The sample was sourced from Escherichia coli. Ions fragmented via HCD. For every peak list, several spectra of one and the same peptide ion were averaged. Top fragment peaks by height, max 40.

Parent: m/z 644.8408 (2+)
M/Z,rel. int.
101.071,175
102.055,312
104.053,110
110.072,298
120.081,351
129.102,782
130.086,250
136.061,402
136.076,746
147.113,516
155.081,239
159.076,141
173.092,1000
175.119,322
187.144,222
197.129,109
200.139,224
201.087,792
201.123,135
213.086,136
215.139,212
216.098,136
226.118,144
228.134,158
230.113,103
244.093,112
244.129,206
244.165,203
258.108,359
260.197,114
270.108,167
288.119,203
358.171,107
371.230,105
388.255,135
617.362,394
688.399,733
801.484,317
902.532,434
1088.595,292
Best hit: AEGETLATQQIK
Confidence: 0.99
Chemical formula: C54H93N15O21; Theoretical neutral mass: 1287.6670 Da; Matched intensity: 66%; From protein: Evolved beta-galactosidase subunit alpha (ebgA, P06864); Position in protein: 636-647; Organism: Escherichia coli
Assignments: 101.071 Q immonium; 102.055 E immonium; 129.102 y1-18; 130.086 y1-17; 147.113 y1; 173.092 a2; 187.144 internal TL-28; 197.129 internal TL-18; 201.087 b2; 215.139 internal TL; 230.113 a3; 258.108 b3; 260.197 y2; 270.108 internal GET-18; 288.119 internal GET; 358.171 internal TQQ; 371.230 y3-17; 388.255 y3; 617.362 y5; 688.399 y6; 801.484 y7; 902.532 y8; 1088.595 y10